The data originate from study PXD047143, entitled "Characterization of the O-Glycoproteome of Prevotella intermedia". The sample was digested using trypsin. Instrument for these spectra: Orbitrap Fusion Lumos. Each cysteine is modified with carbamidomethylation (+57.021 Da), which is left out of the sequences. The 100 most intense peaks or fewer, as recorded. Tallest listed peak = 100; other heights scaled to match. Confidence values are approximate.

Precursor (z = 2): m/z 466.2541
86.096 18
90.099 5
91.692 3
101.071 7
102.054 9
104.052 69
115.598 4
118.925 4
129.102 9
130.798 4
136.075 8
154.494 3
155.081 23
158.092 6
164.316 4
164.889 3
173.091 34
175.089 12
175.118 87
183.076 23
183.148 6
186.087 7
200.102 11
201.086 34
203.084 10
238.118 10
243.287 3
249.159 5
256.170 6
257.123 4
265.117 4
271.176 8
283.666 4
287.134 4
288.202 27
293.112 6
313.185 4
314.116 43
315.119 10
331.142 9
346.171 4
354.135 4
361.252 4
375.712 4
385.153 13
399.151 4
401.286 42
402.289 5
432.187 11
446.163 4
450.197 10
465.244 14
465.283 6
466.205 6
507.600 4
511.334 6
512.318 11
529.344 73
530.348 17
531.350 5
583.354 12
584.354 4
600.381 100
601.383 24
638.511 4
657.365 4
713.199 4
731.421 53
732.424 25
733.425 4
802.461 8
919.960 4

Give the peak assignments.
[(175.12, "y1 +R"), (288.20, "y2 +I"), (401.29, "y3 +I"), (529.34, "y4 +Q"), (600.38, "y5 +A"), (731.42, "y6 +M"), (802.46, "y7 +A"), (201.09, "b2 +EA"), (158.09, "y1-17"), (271.18, "y2-17"), (511.33, "y4-18"), (512.32, "y4-17"), (583.35, "y5-17"), (183.08, "b2-18"), (314.12, "b3-18"), (385.15, "b4-18"), (102.05, "a1"), (173.09, "a2"), (175.09, "internal AM-28"), (200.10, "internal AQ"), (203.08, "internal AM"), (313.19, "internal AQI"), (331.14, "internal MAQ"), (86.10, "Imm-L/I"), (101.07, "Imm-Q"), (104.05, "Imm-M"), (315.12, "b3-18 13C"), (402.29, "y3 13C"), (530.35, "y4 13C"), (531.35, "y4 13C2"), (584.35, "y5-17 13C"), (601.38, "y5 13C"), (732.42, "y6 13C"), (733.43, "y6 13C2")]

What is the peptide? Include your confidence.
1. EAMAQIIR, probability 0.99

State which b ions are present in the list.
b2.

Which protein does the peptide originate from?
Peptidase M16 (CUC04_10990, A0A2G9IDH9), residues 362 to 369 (other genes whose proteins hold it: 13).